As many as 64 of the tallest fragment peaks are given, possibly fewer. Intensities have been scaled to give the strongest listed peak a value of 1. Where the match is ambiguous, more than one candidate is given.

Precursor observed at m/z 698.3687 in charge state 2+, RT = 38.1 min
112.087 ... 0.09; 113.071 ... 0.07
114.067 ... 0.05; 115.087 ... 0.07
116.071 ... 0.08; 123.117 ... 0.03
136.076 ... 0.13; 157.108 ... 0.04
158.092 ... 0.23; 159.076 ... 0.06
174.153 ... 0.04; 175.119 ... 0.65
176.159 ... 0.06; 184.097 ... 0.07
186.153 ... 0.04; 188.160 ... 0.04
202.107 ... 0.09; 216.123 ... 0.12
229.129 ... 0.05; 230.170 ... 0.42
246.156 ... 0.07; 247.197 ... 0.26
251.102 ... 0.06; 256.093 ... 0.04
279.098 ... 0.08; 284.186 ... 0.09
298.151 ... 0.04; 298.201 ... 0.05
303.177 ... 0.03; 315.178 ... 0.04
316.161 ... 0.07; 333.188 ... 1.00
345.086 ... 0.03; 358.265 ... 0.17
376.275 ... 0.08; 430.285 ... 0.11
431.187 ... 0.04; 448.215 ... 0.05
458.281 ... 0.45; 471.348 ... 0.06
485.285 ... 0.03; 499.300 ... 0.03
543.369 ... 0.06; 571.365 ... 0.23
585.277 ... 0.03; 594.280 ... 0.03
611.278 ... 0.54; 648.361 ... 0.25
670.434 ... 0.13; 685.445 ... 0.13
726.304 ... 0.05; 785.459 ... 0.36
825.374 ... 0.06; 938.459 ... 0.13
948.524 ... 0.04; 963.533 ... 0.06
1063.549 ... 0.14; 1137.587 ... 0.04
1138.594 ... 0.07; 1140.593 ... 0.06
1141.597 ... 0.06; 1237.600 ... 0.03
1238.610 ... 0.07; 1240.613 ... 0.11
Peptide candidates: {"[+229.1629]-K[+100.0160]LVDYDSAR": "90%"}
Modified residues: a TMT 6/10/11-plex tag on the N-terminus and succinylation on K1
Molecular formula: C58[13C]4H99N14[15N]O21
Error: -1.1 ppm
Explained intensity: 67%
Backbone bonds with an ion: 8 of 8
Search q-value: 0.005
Residues whose order the peaks leave open: none
Interpreted peaks: 112.087 imm(R-NH3); 136.076 imm(Y); 157.108 y1-H2O; 158.092 y1-NH3; 159.076 int. SA; 175.119 y1; 229.129 y2-NH3; 230.170 whole tag; 246.156 y2; 251.102 int. DY-CO; 279.098 int. DY; 315.178 y3-H2O; 316.161 y3-NH3; 333.188 y3; 430.285 a1; 431.187 y4-NH3; 448.215 y4; 458.281 b1; 543.369 a2; 571.365 b2; 611.278 y5; 670.434 b3; 726.304 y6; 785.459 b4; 825.374 y7; 938.459 y8; 948.524 b5; 1063.549 b6

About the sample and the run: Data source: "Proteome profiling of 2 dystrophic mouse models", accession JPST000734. Species sampled: Mus musculus. Proteolysis was carried out with trypsin. MS/MS on Q Exactive, fragmentation by HCD.